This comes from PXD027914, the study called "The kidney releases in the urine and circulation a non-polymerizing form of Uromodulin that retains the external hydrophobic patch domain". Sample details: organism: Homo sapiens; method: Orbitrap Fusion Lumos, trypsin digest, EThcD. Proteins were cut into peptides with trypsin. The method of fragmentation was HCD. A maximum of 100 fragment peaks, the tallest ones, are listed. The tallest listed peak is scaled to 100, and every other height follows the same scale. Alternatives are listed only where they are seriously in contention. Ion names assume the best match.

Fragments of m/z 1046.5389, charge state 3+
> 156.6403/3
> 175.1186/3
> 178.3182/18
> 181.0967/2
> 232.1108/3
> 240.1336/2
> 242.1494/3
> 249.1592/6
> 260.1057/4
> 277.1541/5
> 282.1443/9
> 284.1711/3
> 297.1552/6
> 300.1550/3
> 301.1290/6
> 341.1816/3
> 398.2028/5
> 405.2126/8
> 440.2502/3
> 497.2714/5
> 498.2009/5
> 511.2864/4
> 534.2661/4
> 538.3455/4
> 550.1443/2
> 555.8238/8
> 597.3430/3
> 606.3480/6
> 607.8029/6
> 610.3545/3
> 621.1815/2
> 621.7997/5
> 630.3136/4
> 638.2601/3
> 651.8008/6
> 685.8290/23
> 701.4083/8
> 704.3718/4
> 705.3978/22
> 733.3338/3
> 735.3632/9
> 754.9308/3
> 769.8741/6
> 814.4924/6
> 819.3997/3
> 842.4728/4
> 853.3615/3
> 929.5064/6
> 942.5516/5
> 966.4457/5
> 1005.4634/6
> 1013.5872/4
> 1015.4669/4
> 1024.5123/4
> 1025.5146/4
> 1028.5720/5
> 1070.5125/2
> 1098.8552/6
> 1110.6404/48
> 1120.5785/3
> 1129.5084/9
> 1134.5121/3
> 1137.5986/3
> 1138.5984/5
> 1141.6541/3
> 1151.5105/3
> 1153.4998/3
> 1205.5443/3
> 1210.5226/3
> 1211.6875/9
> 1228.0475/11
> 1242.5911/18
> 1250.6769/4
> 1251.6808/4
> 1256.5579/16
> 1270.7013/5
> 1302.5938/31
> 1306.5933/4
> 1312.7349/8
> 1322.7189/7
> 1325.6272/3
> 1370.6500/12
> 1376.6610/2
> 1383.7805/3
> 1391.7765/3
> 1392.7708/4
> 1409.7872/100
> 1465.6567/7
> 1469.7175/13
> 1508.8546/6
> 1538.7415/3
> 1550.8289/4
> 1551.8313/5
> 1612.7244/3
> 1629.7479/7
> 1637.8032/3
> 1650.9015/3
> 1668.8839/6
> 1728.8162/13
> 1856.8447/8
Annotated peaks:
175.1186  y1
538.3455  y4
701.4083  y5
814.4924  y6
942.5516  y7
1013.5872  y8
1110.6404  y9
555.8238  y9(2+)
1211.6875  y10
606.3480  y10(2+)
1312.7349  y11
1409.7872  y12
705.3978  y12(2+)
1508.8546  y13
754.9308  y13(2+)
1668.8839  y14
277.1541  b2
405.2126  b3
1015.4669  b8
1129.5084  b9
1242.5911  b10
621.7997  b10(2+)
1370.6500  b11
685.8290  b11(2+)
1469.7175  b12
735.3632  b12(2+)
1629.7479  b13
1728.8162  b14
597.3430  y10-H2O(2+)
1391.7765  y12-H2O
1392.7708  y12-NH3
1612.7244  b13-NH3
249.1592  a2
232.1108  int. VC(cam)-CO
242.1494  int. LQ
260.1057  int. VC(cam)
282.1443  int. PTT-H2O
297.1552  int. PAQ
300.1550  int. PTT
301.1290  int. YH
398.2028  int. TPAQ
Best candidate: YLQLC(cam)AEHNIQVC(cam)VPTTPAQIYHLLR
How sure: secure, 99%
Also possible: n/a
Modifications: carbamidomethylation on C5 and carbamidomethylation on C13
Formula: C140H221N39O39S2
Matched intensity: 60%
Likely also present: GISVTAVGPGPMDTPFFYPAEGEDAVSYHK (3+), giving y2 284.1711, y4 534.2661, y6 704.3718, y7 819.3997, y9 1005.4634, y10 1134.5121, y11 1205.5443, y12 1302.5938, y13 1465.6567, y16 1856.8447